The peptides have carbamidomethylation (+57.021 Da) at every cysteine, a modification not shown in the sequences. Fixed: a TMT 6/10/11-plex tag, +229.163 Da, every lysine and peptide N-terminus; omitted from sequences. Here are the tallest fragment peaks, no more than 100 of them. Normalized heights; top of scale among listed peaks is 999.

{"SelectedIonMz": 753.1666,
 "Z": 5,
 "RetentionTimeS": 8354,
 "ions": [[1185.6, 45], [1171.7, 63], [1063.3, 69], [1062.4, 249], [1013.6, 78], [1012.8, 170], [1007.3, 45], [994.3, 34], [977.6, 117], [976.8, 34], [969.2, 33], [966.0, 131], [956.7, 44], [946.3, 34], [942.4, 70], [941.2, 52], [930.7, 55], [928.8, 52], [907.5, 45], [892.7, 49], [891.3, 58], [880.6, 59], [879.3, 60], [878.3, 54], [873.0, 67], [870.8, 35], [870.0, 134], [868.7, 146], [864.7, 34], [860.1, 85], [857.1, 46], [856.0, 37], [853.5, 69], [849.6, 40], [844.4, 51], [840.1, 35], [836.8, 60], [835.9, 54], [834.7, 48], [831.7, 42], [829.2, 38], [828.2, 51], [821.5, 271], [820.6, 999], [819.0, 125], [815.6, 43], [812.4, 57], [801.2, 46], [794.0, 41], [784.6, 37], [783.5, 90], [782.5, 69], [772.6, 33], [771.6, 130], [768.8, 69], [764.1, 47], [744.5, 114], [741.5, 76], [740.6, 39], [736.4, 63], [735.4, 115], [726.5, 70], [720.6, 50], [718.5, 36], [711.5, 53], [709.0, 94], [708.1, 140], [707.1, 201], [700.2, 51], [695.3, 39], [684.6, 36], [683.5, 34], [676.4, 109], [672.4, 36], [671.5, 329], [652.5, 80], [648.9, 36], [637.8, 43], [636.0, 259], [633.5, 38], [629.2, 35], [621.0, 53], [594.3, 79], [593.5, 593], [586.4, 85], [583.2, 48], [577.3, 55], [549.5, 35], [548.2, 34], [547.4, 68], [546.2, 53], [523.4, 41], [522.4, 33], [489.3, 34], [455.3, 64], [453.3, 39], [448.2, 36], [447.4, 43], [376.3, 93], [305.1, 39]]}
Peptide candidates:
1. LGLGIDEDEVAAEEPNAAVPDEIPPLEGDEDASR (prob. 0.90)
Matched intensity: 38%; Cleavages seen: 10 of 33; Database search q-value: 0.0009; Neutral mass: 3760.797 Da
Peak assignments:
577.3,y5+
586.4,b9++
593.5,y11++
636.0,b10++
671.5,b11++
683.5,b5+
707.1,b12++
820.6,y15++
870.0,y16++
878.3,y8+
1012.8,b18++
1062.4,b19++
1171.7,b9+
1185.6,y11+

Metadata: The sample analysed here came from Homo sapiens. Proteins were proteolysed with trypsin. Which instrument and fragmentation? Orbitrap Fusion and CID. Fragment m/z values are accurate only to about 0.5.